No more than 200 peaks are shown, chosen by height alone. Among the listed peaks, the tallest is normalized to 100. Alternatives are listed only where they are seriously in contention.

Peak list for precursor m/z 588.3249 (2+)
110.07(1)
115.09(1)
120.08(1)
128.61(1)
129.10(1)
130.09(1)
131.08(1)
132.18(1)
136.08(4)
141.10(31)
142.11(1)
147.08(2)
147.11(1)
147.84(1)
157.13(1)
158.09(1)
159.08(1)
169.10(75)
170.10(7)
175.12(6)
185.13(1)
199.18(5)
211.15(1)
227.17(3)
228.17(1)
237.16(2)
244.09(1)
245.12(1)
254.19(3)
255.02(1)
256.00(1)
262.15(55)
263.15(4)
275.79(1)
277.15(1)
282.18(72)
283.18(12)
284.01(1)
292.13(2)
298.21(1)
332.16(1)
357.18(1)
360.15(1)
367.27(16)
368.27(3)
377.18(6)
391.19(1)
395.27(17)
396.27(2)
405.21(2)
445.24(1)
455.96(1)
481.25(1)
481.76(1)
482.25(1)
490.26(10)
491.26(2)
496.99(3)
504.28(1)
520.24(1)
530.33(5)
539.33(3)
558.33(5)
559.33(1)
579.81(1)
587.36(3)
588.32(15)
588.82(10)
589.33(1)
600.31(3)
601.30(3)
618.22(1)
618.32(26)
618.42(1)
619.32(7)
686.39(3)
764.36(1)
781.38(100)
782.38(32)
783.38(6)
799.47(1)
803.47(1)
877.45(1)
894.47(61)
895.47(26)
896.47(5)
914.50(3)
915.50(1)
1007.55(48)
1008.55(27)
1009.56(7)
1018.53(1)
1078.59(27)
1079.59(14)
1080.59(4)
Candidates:
#1 PALLYQIDSR (99%)
Molecular formula: C53H86N14O16
Precursor error: +0.5 ppm
Share of listed intensity explained: 93%
Cleavages seen: 9 of 9
Measured neutral mass: 1174.635 Da
Assignments: y1 (175.12), y2 (262.15), y3 (377.18), y4 (490.26), y5 (618.32), y6 (781.38), y6²⁺ (391.19), y7 (894.47), y8 (1007.55), y8²⁺ (504.28), y9 (1078.59), b2 (169.10), b3 (282.18), b4 (395.27), b5 (558.33), b6 (686.39), b7 (799.47), b8 (914.50), y1-NH3 (158.09), y2-NH3 (245.12), y3-NH3 (360.15), y5-H2O (600.31), y5-NH3 (601.30), y6-NH3 (764.36), a2 (141.10), a3 (254.19), a4 (367.27), a5 (530.33), parent-NH3²⁺ (579.81), internal AL-CO (157.13), internal AL (185.13), internal LL-CO (199.18), internal LL (227.17), internal LY (277.15), internal YQ (292.13), internal ALL (298.21), internal QID (357.18), internal LYQ (405.21), internal YQID (520.24), imm Y (136.08), a2 M+1 (142.11), b2 M+1 (170.10), y2 M+1 (263.15), b3 M+1 (283.18), a4 M+1 (368.27), b4 M+1 (396.27), y4 M+1 (491.26), b5 M+1 (559.33), y5 M+1 (619.32), y6 M+1 (782.38), y6 M+2 (783.38), y7 M+1 (895.47), y7 M+2 (896.47), b8 M+1 (915.50), y8 M+1 (1008.55), y8 M+2 (1009.56), y9 M+1 (1079.59), y9 M+2 (1080.59)

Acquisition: The sample was sourced from Homo sapiens. Fragmentation by HCD.